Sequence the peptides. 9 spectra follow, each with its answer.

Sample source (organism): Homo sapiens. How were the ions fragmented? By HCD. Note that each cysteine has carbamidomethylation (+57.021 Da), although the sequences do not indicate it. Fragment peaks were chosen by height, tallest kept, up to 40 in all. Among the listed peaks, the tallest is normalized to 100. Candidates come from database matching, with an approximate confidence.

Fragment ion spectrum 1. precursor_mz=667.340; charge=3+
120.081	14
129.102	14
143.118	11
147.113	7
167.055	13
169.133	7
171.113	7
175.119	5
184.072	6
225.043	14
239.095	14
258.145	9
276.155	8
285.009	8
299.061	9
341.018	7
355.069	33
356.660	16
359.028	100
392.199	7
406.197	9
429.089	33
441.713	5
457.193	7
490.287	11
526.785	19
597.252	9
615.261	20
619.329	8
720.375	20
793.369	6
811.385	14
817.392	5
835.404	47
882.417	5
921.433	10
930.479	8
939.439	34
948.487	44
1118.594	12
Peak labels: 147.113 is y1 +K | 276.155 is y2 +E | 490.287 is y4 +TL | 619.329 is y5 +E | 720.375 is y6 +T | 835.404 is y7 +D | 948.487 is y8 +L | 1118.594 is y10 +GI | 457.193 is b4 | 615.261 is b6 +TG | 811.385 is b8 +PV | 882.417 is b9 +A | 939.439 is b10 +G | 129.102 is y1-H2O | 258.145 is y2-H2O | 817.392 is y7-H2O | 930.479 is y8-H2O | 597.252 is b6-H2O | 793.369 is b8-H2O | 921.433 is b10-H2O | 171.113 is a2
Hits:
- PTEETGPVAGILDTETLEK, secure
Explained intensity: 48%
Bond coverage: 12 of 18

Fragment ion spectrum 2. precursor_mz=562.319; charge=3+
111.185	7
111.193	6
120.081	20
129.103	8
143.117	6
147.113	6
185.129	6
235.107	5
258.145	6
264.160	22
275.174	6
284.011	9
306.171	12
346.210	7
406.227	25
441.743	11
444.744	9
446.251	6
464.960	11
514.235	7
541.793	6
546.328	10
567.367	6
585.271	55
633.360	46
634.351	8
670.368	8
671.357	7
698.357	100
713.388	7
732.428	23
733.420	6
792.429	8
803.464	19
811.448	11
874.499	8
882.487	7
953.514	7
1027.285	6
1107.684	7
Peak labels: 147.113 is y1 +K | 275.174 is y2 +Q | 346.210 is y3 +A | 546.328 is y5 +SI | 633.360 is y6 +S | 732.428 is y7 +V | 803.464 is y8 +A | 874.499 is y9 +A | 514.235 is b5 | 585.271 is b6 +A | 698.357 is b7 +I | 811.448 is b8 +L | 406.227 is b8++ | 882.487 is b9 +A | 441.743 is b9++ | 953.514 is b10 +A | 670.368 is b14++ | 129.103 is y1-H2O | 258.145 is y2-NH3 | 185.129 is int(AI)
Hits:
- RNDGAAILAAVSSIAQK, secure
Explained intensity: 68%
Bond coverage: 11 of 16

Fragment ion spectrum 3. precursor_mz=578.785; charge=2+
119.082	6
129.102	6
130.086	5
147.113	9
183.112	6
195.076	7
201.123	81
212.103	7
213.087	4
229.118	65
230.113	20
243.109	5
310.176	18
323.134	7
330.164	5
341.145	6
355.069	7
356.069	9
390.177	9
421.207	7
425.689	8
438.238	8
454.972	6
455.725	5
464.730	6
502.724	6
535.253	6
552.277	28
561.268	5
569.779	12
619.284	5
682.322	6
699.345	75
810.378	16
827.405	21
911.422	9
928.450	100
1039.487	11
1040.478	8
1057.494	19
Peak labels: 147.113 is y1 +K | 310.176 is y2 +Y | 438.238 is y3 +Q | 552.277 is y4 +N | 699.345 is y5 +F | 827.405 is y6 +Q | 928.450 is y7 +T | 464.730 is y7++ | 1057.494 is y8 +E | 229.118 is b2 +VE | 330.164 is b3 +T | 129.102 is y1-H2O | 130.086 is y1-NH3 | 421.207 is y3-NH3 | 535.253 is y4-NH3 | 682.322 is y5-NH3 | 810.378 is y6-NH3 | 911.422 is y7-NH3 | 455.725 is y7-H2O++ | 1039.487 is y8-H2O | 201.123 is a2 | 569.779 is precursor-H2O++ | 212.103 is int(TQ-H2O) | 230.113 is int(TQ) | 243.109 is int(NQ) | 390.177 is int(QFN)
Hits:
- VETQFNQYK, secure
Explained intensity: 86%
Bond coverage: 8 of 8

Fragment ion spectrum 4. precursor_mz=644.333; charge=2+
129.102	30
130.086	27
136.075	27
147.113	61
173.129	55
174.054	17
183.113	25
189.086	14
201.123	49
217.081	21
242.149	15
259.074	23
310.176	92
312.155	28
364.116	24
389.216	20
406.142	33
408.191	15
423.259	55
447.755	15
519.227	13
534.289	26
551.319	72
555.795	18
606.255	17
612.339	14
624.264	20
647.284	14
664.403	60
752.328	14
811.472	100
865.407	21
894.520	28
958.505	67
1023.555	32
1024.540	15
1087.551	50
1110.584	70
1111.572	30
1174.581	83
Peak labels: 147.113 is y1 +K | 310.176 is y2 +Y | 423.259 is y3 +I | 551.319 is y4 +Q | 664.403 is y5 +L | 811.472 is y6 +F | 958.505 is y7 +M(ox) | 1087.551 is y8 +E | 1174.581 is y9 +S | 201.123 is b2 +IS | 624.264 is b5 +EM(ox)F | 865.407 is b7 +LQ | 129.102 is y1-H2O | 130.086 is y1-NH3 | 534.289 is y4-NH3 | 1023.555 is y8-CH4SO | 1110.584 is y9-CH4SO | 183.113 is b2-H2O | 312.155 is b3-H2O | 606.255 is b5-H2O | 173.129 is a2 | 612.339 is precursor-CH4SO++ | 189.086 is int(SE-CO) | 217.081 is int(SE) | 242.149 is int(LQ) | 364.116 is int(SEM(ox)) | 389.216 is int(FLQ) | 136.075 is imm. Y
Hits:
- ISEM(ox)FLQIYK, secure
Explained intensity: 83%
Bond coverage: 9 of 9

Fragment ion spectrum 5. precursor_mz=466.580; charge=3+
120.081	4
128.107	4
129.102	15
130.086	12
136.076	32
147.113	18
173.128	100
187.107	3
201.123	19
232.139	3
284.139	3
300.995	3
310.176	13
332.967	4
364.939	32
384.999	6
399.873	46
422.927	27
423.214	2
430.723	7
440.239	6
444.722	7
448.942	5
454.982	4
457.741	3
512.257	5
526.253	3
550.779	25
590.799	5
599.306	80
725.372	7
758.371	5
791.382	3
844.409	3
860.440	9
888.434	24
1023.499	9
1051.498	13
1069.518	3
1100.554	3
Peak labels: 147.113 is y1 +K | 310.176 is y2 +Y | 758.371 is y6 | 457.741 is y7++ +R | 1100.554 is y8 +W | 550.779 is y8++ | 599.306 is y9++ +P | 399.873 is y9+++ | 201.123 is b2 +SL | 129.102 is y1-H2O | 130.086 is y1-NH3 | 590.799 is y9-NH3++ | 173.128 is a2 | 284.139 is int(PW) | 440.239 is int(PWR) | 725.372 is int(PWRPST) | 136.076 is imm. Y
Hits:
- SLPWRPSTYYK, secure
Explained intensity: 68%
Bond coverage: 6 of 10

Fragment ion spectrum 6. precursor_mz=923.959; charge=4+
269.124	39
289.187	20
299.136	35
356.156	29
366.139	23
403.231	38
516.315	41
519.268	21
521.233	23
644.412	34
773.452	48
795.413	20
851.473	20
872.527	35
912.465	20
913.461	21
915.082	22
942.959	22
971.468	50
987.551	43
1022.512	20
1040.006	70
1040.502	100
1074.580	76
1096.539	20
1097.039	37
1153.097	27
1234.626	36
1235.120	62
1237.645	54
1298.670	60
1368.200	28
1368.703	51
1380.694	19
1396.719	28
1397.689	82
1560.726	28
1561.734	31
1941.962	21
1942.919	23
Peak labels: 289.187 is y3 +AAK | 403.231 is y4 +N | 516.315 is y5 +L | 644.412 is y6 +K | 773.452 is y7 +E | 872.527 is y8 +V | 987.551 is y9 +D | 1074.580 is y10 +S | 1237.645 is y11 +Y | 1397.689 is y12 +C | 1560.726 is y13 +Y | 942.959 is y16++ +PNL | 1941.962 is y17 +G | 971.468 is y17++ | 1040.006 is y18++ +H | 1096.539 is y19++ +I | 1153.097 is y20++ +L | 1234.626 is y21++ +Y | 1368.200 is y24++ +PGL | 912.465 is y24+++ | 1396.719 is y25++ +G | 269.124 is int(GPN) | 299.136 is int(PNS) | 356.156 is int(GPNS) | 1040.502 is y18++ 13C | 1097.039 is y19++ 13C | 1235.120 is y21++ 13C | 1368.703 is y24++ 13C | 1561.734 is y13 13C
Hits:
- LGPNSCSANGPGLYLIHGPNLYCYSDVEKLNAAK, probable
Explained intensity: 82%
Bond coverage: 19 of 33

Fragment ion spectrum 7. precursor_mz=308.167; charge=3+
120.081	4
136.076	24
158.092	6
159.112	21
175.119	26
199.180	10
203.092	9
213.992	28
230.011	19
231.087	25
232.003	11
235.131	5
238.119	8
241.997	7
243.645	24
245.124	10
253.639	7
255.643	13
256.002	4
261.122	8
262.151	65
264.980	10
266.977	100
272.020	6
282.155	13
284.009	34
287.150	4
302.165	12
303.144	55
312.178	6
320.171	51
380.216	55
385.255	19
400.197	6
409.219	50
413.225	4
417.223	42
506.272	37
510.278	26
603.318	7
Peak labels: 175.119 is y1 +R | 262.151 is y2 +S | 409.219 is y3 +F | 506.272 is y4 +P | 253.639 is y4++ | 603.318 is y5 +P | 302.165 is y5++ | 380.216 is y6++ +R | 320.171 is b2 +YR | 417.223 is b3 +P | 158.092 is y1-NH3 | 245.124 is y2-NH3 | 303.144 is b2-NH3 | 400.197 is b3-NH3 | 120.081 is imm. F | 136.076 is imm. Y
Hits:
- YRPPFSR, secure
Explained intensity: 53%
Bond coverage: 6 of 6

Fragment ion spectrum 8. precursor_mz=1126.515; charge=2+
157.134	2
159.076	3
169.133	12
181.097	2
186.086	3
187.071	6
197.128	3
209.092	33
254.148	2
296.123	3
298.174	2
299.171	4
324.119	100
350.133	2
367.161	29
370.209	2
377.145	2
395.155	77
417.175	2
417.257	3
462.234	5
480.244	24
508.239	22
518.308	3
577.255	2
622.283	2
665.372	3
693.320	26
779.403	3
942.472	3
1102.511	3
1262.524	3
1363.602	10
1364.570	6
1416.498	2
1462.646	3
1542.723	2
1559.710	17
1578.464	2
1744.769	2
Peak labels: 417.257 is y3 +NRK | 518.308 is y4 +T | 665.372 is y5 +F | 779.403 is y6 +N | 942.472 is y7 +Y | 1102.511 is y8 +C | 1262.524 is y9 +C | 1363.602 is y10 +T | 1462.646 is y11 +V | 1559.710 is y12 +P | 1744.769 is y14 +NA | 209.092 is b2 +(pyro)-QP | 324.119 is b3 +D | 395.155 is b4 +A | 508.239 is b5 +I | 622.283 is b6 +N | 693.320 is b7 +A | 377.145 is b4-H2O | 181.097 is a2 | 296.123 is a3 | 367.161 is a4 | 480.244 is a5 | 159.076 is int(DA-CO) | 169.133 is int(PV-CO) | 186.086 is int(NA) | 187.071 is int(DA) | 197.128 is int(PV) | 298.174 is int(PVT) | 299.171 is int(AIN) | 370.209 is int(AINA)
Hits:
- (pyro)-QPDAINAPVTCCYNFTNRK, secure
Explained intensity: 94%
Bond coverage: 15 of 18

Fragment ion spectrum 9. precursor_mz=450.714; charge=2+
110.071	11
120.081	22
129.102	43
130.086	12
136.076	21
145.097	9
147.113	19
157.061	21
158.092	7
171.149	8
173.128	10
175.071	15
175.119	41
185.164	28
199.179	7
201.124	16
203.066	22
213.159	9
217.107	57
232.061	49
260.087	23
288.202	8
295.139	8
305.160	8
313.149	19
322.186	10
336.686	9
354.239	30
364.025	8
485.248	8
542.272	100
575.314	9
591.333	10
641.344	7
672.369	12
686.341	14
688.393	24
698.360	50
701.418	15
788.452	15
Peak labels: 175.119 is y1 +R | 322.186 is y2 +F | 485.248 is y3 +Y | 542.272 is y4 +G | 641.344 is y5 +V | 698.360 is y6 +G | 203.066 is b2 +SD | 260.087 is b3 +G | 158.092 is y1-NH3 | 305.160 is y2-NH3 | 175.071 is a2 | 120.081 is imm. F | 136.076 is imm. Y
Hits:
- SDGVGYFR, secure
Explained intensity: 41%
Bond coverage: 6 of 7